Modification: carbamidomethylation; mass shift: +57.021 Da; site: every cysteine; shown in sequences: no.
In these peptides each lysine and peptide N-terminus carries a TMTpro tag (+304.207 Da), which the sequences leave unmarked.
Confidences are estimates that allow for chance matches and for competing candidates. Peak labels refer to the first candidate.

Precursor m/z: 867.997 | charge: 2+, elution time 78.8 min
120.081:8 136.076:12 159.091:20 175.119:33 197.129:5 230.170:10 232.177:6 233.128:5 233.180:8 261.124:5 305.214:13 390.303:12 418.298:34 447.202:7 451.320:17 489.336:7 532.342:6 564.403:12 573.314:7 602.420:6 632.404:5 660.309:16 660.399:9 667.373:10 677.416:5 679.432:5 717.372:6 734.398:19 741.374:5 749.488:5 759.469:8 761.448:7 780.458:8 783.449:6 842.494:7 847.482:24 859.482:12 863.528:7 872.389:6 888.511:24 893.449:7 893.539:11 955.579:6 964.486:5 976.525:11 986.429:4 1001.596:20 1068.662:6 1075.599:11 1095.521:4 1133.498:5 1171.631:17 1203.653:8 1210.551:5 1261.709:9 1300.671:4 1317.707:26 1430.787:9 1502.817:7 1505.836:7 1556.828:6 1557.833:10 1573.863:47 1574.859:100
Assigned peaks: y1 at 175.12 | y5 at 734.40 | y6 at 847.48 | y7 at 976.53 | y8 at 1075.60 | y9 at 1203.65 | b1 at 418.30 | b2 at 532.34 | b3 at 660.40 | b4 at 759.47 | b5 at 888.51 | b6 at 1001.60 | b8 at 1261.71 | y5-NH3 at 717.37 | y10-NH3 at 1300.67 | a1 at 390.30 | a3 at 632.40 | precursor-NH3 2+ at 859.48 | internal PY-CO at 233.13 | internal PY at 261.12 | internal PYW at 447.20 | imm(Y) at 136.08 | imm(W) at 159.09 | intact tag at 305.21
Likeliest peptide: LNQVELPYWLR (confidence 0.99)
Intensity explained: 41%
Neutral mass: 1733.979 Da
Order not shown by the fragments: P7-Y8, W9-L10

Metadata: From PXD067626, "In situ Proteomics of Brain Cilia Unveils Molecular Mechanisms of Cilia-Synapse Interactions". The sample derives from Mus musculus. Recorded for this sample: extract: streptavidin-enriched biotinylated proteins; fraction: fraction 9. Digest: trypsin. Fragment ions were generated by HCD.